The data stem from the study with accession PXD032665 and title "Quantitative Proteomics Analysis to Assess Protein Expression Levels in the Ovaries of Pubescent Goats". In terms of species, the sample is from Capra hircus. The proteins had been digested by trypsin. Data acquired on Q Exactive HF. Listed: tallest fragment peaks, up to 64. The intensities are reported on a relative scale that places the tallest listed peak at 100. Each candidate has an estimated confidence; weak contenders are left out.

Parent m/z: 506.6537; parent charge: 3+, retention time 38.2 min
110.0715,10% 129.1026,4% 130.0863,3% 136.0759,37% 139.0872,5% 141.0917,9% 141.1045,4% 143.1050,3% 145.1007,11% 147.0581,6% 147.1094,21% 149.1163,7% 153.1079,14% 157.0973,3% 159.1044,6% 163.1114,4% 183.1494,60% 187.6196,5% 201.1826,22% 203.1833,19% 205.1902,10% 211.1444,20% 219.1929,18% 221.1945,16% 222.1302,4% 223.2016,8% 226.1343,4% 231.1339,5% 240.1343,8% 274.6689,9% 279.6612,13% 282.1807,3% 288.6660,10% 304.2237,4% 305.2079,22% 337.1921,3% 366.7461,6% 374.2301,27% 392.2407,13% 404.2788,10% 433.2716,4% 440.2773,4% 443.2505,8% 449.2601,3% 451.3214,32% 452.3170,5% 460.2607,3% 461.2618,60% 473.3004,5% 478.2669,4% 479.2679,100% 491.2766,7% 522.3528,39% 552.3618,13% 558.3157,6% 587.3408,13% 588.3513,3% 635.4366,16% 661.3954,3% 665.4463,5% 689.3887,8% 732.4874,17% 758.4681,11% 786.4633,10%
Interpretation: [+304.2054]-SSPPIPLAK[+304.2054]
ID confidence: firm, 99%
Also possible: none found
Modifications: an iTRAQ 8-plex tag on the N-terminus and an iTRAQ 8-plex tag on K9
Elemental formula: C56[13C]14H120N16[15N]2O18
Monoisotopic mass: 1516.9438 Da
Mass error: -3.0 ppm
Intensity explained: 37%
Neutral mass: 1516.939 Da
Residues whose order the peaks leave open: P3-I5
Assignments:
* 282.1807 = internal-PLA
* 366.7461 = y4 2+
* 392.2407 = b1
* 451.3214 = y1
* 461.2618 = b2-H2O
* 479.2679 = b2
* 522.3528 = y2
* 558.3157 = b3-H2O
* 635.4366 = y3
* 732.4874 = y4
* 758.4681 = a5
* 786.4633 = b5